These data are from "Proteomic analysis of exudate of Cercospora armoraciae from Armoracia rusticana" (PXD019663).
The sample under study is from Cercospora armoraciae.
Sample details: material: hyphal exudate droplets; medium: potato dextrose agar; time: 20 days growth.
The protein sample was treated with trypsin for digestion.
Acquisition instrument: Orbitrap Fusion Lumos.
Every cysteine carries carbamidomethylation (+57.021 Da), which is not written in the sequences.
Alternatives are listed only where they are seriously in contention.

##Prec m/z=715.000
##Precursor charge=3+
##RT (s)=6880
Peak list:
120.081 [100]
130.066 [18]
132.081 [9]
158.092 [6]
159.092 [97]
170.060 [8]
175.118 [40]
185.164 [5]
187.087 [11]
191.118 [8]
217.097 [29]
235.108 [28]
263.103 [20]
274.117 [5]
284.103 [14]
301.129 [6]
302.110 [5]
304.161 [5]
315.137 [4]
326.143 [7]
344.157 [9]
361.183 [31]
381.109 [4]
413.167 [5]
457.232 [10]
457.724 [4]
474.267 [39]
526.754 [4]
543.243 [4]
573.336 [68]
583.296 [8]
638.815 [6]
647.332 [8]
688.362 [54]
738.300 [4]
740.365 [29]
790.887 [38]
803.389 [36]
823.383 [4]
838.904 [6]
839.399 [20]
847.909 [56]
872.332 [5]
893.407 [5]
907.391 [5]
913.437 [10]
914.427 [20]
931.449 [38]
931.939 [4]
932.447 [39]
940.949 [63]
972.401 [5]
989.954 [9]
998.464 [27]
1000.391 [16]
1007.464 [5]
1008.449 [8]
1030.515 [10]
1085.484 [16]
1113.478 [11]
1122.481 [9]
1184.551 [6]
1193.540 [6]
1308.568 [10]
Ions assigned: none
ID: not identified
Precursor neutral mass: 2141.978 Da